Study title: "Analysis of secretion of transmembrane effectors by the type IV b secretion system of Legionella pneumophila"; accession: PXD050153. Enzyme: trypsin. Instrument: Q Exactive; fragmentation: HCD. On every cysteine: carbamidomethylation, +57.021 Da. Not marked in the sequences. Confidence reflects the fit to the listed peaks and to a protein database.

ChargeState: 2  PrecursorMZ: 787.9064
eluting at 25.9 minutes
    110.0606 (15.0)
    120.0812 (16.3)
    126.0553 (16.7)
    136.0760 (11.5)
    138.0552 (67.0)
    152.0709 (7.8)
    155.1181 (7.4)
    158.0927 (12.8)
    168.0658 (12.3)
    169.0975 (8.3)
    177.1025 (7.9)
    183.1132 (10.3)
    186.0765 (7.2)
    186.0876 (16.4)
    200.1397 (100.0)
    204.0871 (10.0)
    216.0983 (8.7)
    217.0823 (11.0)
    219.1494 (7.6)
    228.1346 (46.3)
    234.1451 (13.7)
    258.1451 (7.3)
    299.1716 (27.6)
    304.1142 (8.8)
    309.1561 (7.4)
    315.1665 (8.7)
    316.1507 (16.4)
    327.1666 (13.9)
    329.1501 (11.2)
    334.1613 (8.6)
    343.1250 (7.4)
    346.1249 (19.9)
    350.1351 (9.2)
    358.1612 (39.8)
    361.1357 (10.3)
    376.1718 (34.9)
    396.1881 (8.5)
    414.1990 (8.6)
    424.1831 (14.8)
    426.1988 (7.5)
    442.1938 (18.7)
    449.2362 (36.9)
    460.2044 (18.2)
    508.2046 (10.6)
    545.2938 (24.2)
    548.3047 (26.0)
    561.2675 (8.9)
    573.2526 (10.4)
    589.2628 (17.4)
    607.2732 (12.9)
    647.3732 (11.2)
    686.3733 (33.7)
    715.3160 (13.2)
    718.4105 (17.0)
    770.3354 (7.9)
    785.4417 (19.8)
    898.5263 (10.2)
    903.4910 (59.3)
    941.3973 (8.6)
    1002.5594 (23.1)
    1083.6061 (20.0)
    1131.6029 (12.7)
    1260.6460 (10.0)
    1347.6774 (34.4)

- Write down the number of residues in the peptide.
  15 amino acid residues.

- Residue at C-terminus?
  K, lysine.

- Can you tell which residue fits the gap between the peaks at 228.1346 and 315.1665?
  Gap 87.0319: serine (S), residue mass 87.0320.

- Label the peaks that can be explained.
  234.15 (y2), 449.24 (y4), 548.30 (y5), 647.37 (y6), 718.41 (y7), 903.49 (y9), 1002.56 (y10), 1131.60 (y11), 1260.65 (y12), 1347.68 (y13), 228.13 (b2), 315.17 (b3), 573.25 (b5), 426.20 (b4-H2O), 200.14 (a2), 299.17 (int. QAV), 346.12 (int. SEQ[+0.9840]), 358.16 (int. EQ[+0.9840]V), 414.20 (int. Q[+0.9840]VGQ)

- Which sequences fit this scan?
    NISEQ[+0.9840]VGQAVVSQSK (prob. 99%)

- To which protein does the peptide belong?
  SPOR domain-containing protein (O6C86_03200, A0AAP3HC78), residues 362 to 376 (shared; other genes: 3).

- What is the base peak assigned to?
  m/z 200.1397 corresponds to a2, i.e. the first 2 residues (NI), charge 1+, minus CO.